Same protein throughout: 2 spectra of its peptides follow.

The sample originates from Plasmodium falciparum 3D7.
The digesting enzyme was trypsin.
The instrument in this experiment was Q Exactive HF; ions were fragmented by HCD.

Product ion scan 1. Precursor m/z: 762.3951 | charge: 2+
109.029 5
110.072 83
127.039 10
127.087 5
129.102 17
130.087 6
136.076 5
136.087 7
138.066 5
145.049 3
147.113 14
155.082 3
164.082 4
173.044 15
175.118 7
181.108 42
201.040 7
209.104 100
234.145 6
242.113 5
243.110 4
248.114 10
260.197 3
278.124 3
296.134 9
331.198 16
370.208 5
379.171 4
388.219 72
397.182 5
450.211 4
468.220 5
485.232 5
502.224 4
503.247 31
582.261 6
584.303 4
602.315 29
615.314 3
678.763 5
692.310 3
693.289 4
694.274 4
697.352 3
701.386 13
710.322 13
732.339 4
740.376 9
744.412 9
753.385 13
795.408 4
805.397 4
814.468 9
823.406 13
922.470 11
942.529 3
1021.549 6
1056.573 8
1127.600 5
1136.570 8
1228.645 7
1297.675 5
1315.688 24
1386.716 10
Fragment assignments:
b2	209.104
Imm-H	110.072
y4	388.219
a2	181.108
y5	503.247
y6	602.315
y13	1315.688
y1-H2O	129.102
y3	331.198
y1	147.113
b8	823.406
y7	701.386
precursor-H2O(2+)	753.385
b7	710.322
b9	922.470
y14	1386.716
b3	296.134
y8	814.468
b11	1136.570
y10	1056.573
y12	1228.645
b10	1021.549
y2	234.145
y1-NH3	130.087
b6	582.261
y11	1127.600
y4-H2O	370.208
b4	397.182
y13-H2O	1297.675
int GPS	242.113
y5-H2O	485.232
b5	468.220
int GP-CO	127.087
b5-H2O	450.211
y6-H2O	584.303
b8-H2O	805.397
a8	795.408
b7-NH3	693.289
int NQ	243.110
b4-H2O	379.171
y9	942.529
int GP	155.082
b3-H2O	278.124
b7-H2O	692.310
Call: HASTANQLVVDGPSK - almost certain, 99%

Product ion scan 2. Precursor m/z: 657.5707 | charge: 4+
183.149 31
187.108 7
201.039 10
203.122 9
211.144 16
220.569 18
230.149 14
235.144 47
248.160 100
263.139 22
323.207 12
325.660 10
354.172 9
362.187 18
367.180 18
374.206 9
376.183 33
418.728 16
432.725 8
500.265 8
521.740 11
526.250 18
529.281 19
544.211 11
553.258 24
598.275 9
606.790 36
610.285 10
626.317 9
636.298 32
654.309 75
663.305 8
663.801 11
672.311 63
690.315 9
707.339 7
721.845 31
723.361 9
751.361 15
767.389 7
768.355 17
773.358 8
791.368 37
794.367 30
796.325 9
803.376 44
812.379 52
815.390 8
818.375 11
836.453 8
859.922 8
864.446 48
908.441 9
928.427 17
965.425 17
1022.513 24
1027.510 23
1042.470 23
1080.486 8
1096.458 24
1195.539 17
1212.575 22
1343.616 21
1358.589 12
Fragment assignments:
y2	248.160
y5	654.309
y11(2+)	672.311
b8	812.379
int YV-CO	235.144
y13(2+)	803.376
y6	791.368
y10(2+)	606.790
y5-H2O	636.298
y12(2+)	721.845
int PI-CO	183.149
b8-H2O	794.367
b10	1022.513
int PPKDD	553.258
y8	1042.470
int YV	263.139
y10	1212.575
y11	1343.616
y4	526.250
y10-NH3	1195.539
y7	928.427
int PI	211.144
y2-H2O	230.149
int PPK	323.207
y8(2+)	521.740
y11-NH3(2+)	663.801
int HQYD	544.211
y15(2+)	908.441
int PIY	374.206
y10-NH3(2+)	598.275
y11-H2O(2+)	663.305
y6-H2O	773.358
y14(2+)	859.922
Call: SAPPKDDTPIYVMGINHHQYDTK - almost certain, 99%

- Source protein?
  Glyceraldehyde-3-phosphate dehydrogenase (PF3D7_1462800, Q8IKK7).

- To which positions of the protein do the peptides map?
  SAPPKDDTPIYVMGINHHQYDTK (122-144), HASTANQLVVDGPSK (180-194).

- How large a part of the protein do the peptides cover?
  They account for 38 of the protein's 337 residues (11%).